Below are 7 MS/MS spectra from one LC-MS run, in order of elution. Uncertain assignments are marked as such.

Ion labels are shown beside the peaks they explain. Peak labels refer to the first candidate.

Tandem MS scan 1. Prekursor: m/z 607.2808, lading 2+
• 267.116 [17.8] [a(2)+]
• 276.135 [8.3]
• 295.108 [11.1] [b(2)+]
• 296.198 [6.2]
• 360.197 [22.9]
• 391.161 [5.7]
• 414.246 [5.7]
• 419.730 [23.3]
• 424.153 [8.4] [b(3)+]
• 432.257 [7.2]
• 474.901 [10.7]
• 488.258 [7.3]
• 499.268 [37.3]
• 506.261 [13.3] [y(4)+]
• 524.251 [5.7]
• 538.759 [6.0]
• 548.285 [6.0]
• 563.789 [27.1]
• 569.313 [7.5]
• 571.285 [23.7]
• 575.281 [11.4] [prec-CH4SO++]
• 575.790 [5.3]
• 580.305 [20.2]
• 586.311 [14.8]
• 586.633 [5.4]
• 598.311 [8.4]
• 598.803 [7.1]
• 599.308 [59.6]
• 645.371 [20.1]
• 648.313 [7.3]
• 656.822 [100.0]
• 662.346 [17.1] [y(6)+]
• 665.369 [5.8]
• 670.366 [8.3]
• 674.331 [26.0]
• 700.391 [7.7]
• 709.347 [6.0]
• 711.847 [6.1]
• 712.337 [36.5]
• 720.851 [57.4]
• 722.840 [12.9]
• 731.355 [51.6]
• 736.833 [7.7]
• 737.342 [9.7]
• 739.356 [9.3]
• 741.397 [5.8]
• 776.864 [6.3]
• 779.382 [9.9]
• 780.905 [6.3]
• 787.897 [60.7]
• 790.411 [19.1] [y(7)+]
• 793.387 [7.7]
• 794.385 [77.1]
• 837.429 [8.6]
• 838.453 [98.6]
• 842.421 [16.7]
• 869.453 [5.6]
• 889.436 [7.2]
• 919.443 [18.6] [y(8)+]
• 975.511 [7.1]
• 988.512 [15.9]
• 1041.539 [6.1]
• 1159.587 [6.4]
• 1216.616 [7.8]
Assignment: M[Oxidation]FEQGVTTER, 90%
Elemental formula: C50H80N14O19S | Cleavages seen: 4 of 9 | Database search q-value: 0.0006 | Neutral mass: 1212.547 Da
Looks chimeric with: M[Oxidation]VINMGPSHPATHGTVR [z=3] - b(3)+ 360.20, y(4)+ 432.26, y(5)+ 569.31, y(6)+ 670.37, y(7)+ 741.40, y(8)+ 838.45, y(9)+ 975.51, y(12)+ 1216.62

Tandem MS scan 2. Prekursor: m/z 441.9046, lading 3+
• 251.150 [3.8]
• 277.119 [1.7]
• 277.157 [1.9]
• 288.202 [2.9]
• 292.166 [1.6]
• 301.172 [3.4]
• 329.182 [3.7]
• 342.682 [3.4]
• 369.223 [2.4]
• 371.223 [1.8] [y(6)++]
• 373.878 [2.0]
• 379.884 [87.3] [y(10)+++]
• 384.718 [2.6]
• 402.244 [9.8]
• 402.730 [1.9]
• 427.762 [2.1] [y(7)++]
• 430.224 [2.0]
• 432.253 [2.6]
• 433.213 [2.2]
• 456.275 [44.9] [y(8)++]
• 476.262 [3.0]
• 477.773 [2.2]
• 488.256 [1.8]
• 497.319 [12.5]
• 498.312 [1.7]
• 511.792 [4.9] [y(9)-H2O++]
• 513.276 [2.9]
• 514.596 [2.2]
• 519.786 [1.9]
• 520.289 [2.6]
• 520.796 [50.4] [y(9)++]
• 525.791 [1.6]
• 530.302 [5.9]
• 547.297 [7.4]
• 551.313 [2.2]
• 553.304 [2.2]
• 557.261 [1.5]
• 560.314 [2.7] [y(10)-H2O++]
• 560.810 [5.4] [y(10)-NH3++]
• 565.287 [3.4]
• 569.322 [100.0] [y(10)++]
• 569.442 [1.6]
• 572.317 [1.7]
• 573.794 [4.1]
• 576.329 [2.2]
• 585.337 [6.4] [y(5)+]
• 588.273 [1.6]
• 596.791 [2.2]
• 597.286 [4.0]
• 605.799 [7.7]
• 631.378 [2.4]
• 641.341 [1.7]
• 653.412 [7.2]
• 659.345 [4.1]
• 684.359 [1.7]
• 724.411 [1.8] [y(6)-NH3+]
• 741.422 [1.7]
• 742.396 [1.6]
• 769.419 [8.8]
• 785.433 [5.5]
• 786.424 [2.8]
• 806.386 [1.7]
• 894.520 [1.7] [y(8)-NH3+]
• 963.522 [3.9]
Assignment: GEPEGIRPLAER, 70%; or GEPEGLRPLAER, 30%
The I/L forms fit the peaks equally well.
Neutral mass: 1322.692 Da

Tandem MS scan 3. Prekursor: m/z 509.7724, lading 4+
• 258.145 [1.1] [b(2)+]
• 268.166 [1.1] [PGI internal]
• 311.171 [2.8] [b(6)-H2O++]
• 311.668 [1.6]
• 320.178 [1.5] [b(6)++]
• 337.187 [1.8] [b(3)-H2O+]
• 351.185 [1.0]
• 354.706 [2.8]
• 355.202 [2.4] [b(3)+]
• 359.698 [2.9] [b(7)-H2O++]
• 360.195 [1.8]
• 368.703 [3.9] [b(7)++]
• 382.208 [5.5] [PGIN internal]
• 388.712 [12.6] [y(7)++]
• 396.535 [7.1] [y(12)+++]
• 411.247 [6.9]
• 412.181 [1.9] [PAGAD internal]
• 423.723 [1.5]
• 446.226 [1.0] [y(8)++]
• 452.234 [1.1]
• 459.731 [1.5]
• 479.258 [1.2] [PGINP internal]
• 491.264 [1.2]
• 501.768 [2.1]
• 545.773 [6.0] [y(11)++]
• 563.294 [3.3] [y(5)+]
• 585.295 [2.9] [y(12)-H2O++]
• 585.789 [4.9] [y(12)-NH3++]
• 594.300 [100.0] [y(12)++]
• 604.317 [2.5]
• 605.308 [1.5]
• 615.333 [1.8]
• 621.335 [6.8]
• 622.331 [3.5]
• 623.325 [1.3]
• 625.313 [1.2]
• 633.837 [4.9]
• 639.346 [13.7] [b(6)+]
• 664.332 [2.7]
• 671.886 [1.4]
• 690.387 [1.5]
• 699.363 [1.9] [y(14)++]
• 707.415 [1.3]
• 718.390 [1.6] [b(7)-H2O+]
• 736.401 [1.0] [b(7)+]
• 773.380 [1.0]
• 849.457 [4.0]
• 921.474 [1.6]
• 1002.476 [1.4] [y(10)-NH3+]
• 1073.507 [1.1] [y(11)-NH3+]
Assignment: EKPGINPLPAGADGRPAGYR, 99%
Elemental formula: C89H142N28O27 | Cleavages seen: 9 of 19 | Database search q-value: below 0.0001 | Neutral mass: 2035.060 Da

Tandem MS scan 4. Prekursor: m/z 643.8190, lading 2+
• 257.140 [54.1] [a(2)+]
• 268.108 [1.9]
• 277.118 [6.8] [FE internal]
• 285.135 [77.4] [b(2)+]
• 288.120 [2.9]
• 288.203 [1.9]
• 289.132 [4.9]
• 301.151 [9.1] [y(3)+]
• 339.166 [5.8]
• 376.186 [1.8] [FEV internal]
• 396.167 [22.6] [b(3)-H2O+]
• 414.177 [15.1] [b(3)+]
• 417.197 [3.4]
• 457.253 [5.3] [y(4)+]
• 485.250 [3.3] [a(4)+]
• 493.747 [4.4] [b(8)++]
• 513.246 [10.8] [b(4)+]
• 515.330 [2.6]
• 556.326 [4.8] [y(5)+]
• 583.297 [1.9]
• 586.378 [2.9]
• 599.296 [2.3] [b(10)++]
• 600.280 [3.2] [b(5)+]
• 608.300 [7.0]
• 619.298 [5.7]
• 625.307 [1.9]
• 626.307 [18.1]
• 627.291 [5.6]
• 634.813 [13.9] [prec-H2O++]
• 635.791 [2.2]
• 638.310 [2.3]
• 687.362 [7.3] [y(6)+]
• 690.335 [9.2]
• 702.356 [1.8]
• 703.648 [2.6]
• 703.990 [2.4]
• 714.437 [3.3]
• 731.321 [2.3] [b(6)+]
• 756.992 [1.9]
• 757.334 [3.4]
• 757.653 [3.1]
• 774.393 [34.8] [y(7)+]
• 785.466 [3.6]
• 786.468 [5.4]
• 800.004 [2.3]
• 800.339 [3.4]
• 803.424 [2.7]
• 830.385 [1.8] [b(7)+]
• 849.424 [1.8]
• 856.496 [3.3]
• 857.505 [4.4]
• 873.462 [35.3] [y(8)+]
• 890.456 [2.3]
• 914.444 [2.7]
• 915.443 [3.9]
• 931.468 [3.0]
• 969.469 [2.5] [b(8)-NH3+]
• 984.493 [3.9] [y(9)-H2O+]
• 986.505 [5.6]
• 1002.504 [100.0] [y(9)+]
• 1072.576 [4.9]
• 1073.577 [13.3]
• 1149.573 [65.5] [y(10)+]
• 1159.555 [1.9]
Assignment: HFEVSMVRPNA, 99%
Elemental formula: C56H87N17O16S | Cleavages seen: 9 of 10 | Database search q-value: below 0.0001 | Neutral mass: 1285.623 Da

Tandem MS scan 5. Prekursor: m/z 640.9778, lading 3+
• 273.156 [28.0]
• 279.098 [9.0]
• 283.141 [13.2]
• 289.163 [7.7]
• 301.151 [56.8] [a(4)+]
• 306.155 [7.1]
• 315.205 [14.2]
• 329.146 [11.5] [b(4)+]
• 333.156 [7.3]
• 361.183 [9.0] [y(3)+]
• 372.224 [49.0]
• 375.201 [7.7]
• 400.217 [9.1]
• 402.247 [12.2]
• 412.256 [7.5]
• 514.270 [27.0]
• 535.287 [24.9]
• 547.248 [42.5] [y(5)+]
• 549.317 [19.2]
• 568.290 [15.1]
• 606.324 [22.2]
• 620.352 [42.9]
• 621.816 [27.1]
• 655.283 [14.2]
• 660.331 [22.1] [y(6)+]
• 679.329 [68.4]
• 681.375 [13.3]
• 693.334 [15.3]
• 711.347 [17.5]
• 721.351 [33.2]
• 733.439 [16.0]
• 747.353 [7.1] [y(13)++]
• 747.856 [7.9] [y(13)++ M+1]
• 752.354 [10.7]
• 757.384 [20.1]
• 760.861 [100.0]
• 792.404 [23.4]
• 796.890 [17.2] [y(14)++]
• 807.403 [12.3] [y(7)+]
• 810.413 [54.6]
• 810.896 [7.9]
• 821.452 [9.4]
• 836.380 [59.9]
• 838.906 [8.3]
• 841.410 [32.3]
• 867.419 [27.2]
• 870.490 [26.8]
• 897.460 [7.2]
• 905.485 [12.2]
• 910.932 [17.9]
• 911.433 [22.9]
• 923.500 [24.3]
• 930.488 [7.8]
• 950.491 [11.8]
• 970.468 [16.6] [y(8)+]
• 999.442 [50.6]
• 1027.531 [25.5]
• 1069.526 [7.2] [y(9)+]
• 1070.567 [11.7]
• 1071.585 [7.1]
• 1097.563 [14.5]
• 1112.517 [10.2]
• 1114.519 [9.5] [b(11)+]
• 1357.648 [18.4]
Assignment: GGDVVGEHTVYFLGEGER, 90%
Elemental formula: C84H125N23O29 | Cleavages seen: 8 of 17 | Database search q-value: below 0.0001 | Neutral mass: 1919.912 Da

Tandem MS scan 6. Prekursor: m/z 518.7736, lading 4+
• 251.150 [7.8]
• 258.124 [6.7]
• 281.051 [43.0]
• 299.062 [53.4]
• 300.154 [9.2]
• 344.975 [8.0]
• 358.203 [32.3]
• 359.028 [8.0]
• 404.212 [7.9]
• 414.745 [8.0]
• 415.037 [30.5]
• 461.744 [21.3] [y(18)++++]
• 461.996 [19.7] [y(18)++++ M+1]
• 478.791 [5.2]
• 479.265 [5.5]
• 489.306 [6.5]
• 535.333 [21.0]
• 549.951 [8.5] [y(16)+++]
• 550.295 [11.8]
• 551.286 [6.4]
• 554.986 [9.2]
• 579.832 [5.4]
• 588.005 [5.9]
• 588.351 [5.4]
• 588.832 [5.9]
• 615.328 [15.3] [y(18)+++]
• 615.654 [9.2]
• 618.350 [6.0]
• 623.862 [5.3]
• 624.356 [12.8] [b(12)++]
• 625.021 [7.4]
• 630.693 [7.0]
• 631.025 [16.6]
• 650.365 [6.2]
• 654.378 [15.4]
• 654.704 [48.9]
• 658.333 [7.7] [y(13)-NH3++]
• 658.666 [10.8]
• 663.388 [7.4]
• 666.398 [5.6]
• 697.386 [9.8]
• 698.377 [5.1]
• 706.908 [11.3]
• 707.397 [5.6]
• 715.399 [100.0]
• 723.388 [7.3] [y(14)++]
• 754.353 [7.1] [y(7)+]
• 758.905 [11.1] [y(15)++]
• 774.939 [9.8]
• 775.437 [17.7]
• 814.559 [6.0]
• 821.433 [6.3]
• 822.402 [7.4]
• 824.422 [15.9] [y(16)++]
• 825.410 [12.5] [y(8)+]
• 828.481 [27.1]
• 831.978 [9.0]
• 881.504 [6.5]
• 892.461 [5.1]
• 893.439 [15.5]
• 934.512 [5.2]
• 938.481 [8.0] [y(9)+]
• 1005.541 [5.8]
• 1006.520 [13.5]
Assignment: DIPVMALTGHVLAGNAEHAR, 90%
Elemental formula: C89H146N28O27S | Cleavages seen: 7 of 19 | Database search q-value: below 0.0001 | Neutral mass: 2071.065 Da
Looks chimeric with: IAEVLHINDLKLPEGVSVK [z=4] - y(5)+ 489.31, y(6)+ 618.35, b(6)+ 663.39, y(7)+ 715.40, y(8)+ 828.48, b(9)+ 1005.54

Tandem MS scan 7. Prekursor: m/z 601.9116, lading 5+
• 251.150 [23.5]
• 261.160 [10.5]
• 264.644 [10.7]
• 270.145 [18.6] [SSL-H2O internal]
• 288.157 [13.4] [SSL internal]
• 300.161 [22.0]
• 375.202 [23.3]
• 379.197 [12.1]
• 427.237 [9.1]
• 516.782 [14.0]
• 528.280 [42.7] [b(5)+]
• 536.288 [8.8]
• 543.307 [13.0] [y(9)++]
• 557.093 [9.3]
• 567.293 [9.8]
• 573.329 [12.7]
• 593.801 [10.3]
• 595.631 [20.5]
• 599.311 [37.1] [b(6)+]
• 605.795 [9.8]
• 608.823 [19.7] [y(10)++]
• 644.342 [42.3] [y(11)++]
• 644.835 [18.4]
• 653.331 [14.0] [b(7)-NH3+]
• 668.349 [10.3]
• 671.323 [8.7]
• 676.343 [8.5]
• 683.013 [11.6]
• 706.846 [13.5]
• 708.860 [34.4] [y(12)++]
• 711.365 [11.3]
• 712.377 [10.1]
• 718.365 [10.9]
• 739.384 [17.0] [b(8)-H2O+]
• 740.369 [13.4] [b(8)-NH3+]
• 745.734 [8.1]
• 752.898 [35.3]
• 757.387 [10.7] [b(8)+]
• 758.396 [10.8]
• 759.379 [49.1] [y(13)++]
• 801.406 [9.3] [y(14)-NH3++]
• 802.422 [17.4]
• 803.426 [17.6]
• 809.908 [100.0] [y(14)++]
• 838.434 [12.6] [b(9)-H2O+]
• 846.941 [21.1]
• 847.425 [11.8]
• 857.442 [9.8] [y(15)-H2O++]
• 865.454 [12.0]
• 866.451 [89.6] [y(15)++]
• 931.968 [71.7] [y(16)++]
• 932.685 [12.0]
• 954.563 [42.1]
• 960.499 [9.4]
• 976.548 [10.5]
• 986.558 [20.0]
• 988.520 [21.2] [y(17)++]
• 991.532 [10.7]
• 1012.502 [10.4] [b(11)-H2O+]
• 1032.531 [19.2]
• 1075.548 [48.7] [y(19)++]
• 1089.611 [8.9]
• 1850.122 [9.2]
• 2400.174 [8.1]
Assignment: TALQNAASVSSLMLTTEAMVAERPKEEK, 90%
Elemental formula: C126H217N35O45S2 | Cleavages seen: 13 of 27 | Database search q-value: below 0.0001 | Neutral mass: 3004.522 Da

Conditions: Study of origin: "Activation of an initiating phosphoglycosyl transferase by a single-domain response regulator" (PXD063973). The material is from Myxococcus xanthus DK 1622. The study asks how the phosphorylated single-domain response regulator EpsW activates exopolysaccharide biosynthesis in Myxococcus xanthus. It compares whole-cell proteomes of an epsW deletion mutant and wild type, and uses MiniTurbo proximity labelling (mTurbo-EpsW versus an sfGFP-mTurbo control) in wild type, difE and difD difG mutant backgrounds to find EpsW interaction partners. Conditions of this sample: strain: DK1622 background; material: cells. Digested with trypsin. For these measurements the instrument was Orbitrap Exploris 480 and fragmentation was done by HCD.